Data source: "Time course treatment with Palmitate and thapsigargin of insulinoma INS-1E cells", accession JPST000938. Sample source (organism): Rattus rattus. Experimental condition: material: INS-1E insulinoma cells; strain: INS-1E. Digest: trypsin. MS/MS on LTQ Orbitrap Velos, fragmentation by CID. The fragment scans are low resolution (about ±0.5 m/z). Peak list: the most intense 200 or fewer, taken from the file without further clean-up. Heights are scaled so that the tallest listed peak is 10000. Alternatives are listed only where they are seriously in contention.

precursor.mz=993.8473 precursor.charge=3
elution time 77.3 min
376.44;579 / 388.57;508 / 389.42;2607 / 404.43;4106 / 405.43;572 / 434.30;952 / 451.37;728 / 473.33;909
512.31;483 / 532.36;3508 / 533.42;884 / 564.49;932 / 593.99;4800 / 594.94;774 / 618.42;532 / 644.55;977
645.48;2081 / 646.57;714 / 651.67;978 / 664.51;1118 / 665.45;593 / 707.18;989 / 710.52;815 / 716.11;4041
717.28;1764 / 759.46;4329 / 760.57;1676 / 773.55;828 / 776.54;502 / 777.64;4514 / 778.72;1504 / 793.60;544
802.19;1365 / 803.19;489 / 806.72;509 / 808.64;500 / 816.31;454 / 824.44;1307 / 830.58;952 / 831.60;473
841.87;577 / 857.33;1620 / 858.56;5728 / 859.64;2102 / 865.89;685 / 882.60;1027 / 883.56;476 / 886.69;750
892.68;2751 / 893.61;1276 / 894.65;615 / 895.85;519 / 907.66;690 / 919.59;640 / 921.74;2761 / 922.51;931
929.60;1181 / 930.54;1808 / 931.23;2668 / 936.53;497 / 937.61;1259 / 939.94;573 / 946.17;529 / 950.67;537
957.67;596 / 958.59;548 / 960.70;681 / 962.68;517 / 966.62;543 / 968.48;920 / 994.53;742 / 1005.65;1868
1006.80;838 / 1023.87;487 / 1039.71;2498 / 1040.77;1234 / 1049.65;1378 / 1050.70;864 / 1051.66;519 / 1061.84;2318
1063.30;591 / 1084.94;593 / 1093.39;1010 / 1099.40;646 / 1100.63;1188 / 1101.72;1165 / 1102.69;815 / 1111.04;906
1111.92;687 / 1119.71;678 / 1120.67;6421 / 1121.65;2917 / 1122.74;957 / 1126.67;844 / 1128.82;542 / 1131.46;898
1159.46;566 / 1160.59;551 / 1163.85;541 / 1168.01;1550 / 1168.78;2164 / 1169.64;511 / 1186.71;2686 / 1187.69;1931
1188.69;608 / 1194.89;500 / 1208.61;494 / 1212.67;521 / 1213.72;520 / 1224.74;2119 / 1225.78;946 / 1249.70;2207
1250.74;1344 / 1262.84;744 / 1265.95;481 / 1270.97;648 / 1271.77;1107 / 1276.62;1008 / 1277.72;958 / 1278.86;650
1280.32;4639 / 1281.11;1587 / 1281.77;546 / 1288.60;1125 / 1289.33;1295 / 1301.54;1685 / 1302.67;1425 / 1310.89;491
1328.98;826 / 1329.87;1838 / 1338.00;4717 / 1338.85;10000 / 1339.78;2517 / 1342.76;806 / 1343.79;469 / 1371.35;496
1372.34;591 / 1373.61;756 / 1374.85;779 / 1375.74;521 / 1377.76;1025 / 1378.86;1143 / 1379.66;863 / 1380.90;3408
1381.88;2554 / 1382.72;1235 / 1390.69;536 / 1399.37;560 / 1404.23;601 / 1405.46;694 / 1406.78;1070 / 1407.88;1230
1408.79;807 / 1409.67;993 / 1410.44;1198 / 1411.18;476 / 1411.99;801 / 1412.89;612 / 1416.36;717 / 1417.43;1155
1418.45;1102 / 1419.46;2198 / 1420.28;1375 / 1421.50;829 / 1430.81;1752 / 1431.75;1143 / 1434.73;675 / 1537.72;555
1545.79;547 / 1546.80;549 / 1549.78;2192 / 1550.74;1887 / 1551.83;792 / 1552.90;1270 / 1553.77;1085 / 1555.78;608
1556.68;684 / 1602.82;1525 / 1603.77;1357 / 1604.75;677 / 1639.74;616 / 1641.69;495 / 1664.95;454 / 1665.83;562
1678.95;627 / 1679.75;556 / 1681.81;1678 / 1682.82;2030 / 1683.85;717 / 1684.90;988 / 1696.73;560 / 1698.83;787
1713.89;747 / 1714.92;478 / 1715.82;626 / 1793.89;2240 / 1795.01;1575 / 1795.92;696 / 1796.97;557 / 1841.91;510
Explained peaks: 664.51 y3 +K[iTRAQ8plex]GR; 777.64 y4 +L; 389.42 y4^2+; 892.68 y5 +D; 1039.71 y6 +F; 1186.71 y7 +F; 593.99 y7^2+; 1430.81 y9 +ED; 716.11 y9^2+; 1545.79 y10 +D; 773.55 y10^2+; 1602.82 y11 +G; 802.19 y11^2+; 930.54 y13^2+ +EQ; 1061.84 y15^2+ +FD; 1111.04 y16^2+ +V; 1168.01 y17^2+ +N; 1224.74 y18^2+ +L; 1288.60 y19^2+ +Q; 404.43 b1 +[iTRAQ8plex]-V; 532.36 b2 +Q; 645.48 b3 +L; 759.46 b4 +N; 858.56 b5 +V; 1005.65 b6 +F; 1120.67 b7 +D; 1249.70 b8 +E; 1377.76 b9 +Q; 1434.73 b10 +G; 1549.78 b11 +D; 1678.95 b12 +E; 1793.89 b13 +D; 1374.85 b18^2+; 830.58 a5; 405.43 b1 isotope; 533.42 b2 isotope; 646.57 b3 isotope; 665.45 y3 isotope; 778.72 y4 isotope; 859.64 b5 isotope; 893.61 y5 isotope; 1006.80 b6 isotope; 1040.77 y6 isotope; 1121.65 b7 isotope; 1187.69 y7 isotope; 1250.74 b8 isotope; 1431.75 y9 isotope; 1546.80 y10 isotope; 1550.74 b11 isotope; 1603.77 y11 isotope; 1795.01 b13 isotope
Best candidate: [iTRAQ8plex]-VQLNVFDEQGDEDFFDLK[iTRAQ8plex]GR
Chance of being right: 0.99
Modifications: an iTRAQ 8-plex tag on the N-terminus and an iTRAQ 8-plex tag on K18
Elemental formula: C119[13C]14H203N33[15N]2O42
Precursor error: -1.2 ppm
Backbone bonds with an ion: 18 of 19
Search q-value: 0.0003
Residues the ladder does not order: G19-R20